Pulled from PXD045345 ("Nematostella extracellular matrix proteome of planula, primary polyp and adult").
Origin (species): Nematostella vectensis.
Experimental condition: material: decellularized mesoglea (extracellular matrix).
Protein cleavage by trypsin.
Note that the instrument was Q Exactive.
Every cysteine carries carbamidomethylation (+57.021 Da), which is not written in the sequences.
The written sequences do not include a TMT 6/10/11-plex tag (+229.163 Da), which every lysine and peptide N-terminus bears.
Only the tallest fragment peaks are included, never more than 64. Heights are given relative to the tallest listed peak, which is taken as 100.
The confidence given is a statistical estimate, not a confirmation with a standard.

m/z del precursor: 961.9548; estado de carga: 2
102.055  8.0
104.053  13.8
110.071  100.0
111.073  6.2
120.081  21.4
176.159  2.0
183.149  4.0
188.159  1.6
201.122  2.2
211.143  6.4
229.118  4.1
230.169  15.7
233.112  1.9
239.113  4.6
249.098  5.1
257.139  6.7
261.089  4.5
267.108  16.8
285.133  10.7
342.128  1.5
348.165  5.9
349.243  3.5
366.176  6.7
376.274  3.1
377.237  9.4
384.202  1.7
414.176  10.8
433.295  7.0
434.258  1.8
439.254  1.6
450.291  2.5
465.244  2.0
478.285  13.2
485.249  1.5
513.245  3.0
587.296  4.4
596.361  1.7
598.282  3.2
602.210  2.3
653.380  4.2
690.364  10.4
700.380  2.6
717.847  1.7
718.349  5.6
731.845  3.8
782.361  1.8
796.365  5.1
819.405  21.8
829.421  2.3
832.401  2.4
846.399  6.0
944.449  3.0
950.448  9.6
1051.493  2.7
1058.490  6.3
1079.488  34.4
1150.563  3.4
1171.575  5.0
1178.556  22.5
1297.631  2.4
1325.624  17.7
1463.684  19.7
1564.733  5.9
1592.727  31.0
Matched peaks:
- y2+ +VD, 233.112
- y5+ +HEV, 598.282
- b1+ +F, 377.237
- b2+ +T, 478.285
- b4+ +PD, 690.364
- b5+ +E, 819.405
- b6+ +M, 950.448
- b7+ +E, 1079.488
- b8+ +V, 1178.556
- b9+ +F, 1325.624
- b10++ +H, 731.845
- b11++ +E, 796.365
- a1+, 349.243
- a2+, 450.291
- a7+, 1051.493
- a8+, 1150.563
- a9+, 1297.631
- int(EV-CO), 201.122
- int(EV), 229.118
- int(HE-CO), 239.113
- int(HE-H2O), 249.098
- int(FH-CO), 257.139
- int(EM), 261.089
- int(HE), 267.108
- int(FH), 285.133
- int(PDE), 342.128
- int(HEV-H2O), 348.165
- int(HEV), 366.176
- int(VFH), 384.202
- int(FHE), 414.176
- int(HEVV), 465.244
- int(EVFH), 513.245
- int(PDEME), 602.210
- Imm-E, 102.055
- Imm-M, 104.053
- Imm-H, 110.071
- Imm-F, 120.081
- intact tag, 230.169
- Imm-H isotope, 111.073
Peptide matches:
- FTPDEMEVFHEVVD (0.99)
Modified residues: only the fixed ones
Monoisotopic mass: 1921.8971 Da
Error: -1.1 ppm
Intensity explained: 76%
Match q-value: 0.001
Order taken from the database: P3-D4, V13-D14